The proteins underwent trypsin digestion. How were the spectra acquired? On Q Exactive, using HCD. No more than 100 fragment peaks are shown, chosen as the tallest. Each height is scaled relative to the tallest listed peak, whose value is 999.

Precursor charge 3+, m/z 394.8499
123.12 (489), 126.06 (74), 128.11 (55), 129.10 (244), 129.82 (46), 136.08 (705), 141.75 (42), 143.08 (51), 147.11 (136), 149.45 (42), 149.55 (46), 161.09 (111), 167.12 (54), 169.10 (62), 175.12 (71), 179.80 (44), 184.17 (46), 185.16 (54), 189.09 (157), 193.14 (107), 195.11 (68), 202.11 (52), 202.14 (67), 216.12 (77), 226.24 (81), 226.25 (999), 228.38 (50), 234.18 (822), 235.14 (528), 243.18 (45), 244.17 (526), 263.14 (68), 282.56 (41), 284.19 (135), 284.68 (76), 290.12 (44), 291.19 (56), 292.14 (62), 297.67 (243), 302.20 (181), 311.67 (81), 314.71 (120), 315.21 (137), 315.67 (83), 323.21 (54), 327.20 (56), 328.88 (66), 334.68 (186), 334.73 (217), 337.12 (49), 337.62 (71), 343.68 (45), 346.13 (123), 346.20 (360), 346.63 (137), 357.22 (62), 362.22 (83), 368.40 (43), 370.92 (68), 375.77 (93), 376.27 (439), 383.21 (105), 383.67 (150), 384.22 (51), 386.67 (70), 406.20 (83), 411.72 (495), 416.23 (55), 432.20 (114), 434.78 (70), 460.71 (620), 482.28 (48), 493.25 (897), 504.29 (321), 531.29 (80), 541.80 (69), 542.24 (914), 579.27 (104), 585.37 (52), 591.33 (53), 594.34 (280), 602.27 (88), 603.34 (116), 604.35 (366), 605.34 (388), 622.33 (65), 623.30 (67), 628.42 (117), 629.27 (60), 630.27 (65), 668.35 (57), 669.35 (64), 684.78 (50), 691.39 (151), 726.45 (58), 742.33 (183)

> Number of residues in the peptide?
Residue count: 10.

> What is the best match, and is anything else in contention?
{"VYGPHFAS[+79.9663]PK": "99%"}

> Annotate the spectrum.
y(1) = 147.11 | y(2) = 244.17 | y(5) = 629.27 | y(6) 2+ = 383.67 | y(7) 2+ = 432.20 | y(8) 2+ = 460.71 | y(9) 2+ = 542.24 | b(2) = 263.14 | y(1)-H2O = 129.10 | y(4)-H3PO4 = 384.22 | y(5)-H3PO4 = 531.29 | y(6)-H3PO4 = 668.35 | y(6)-H3PO4 2+ = 334.68 | y(7)-H3PO4 2+ = 383.21 | y(8)-H3PO4 2+ = 411.72 | y(9)-H3PO4 2+ = 493.25 | a(2) = 235.14 | GPH internal = 292.14 | immonium Y = 136.08

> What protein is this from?
Glutathione S-transferase F9 (GSTF9, O80852), residues 5 to 14.

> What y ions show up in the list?
y1, y2, y5, y6, y7, y8 and y9.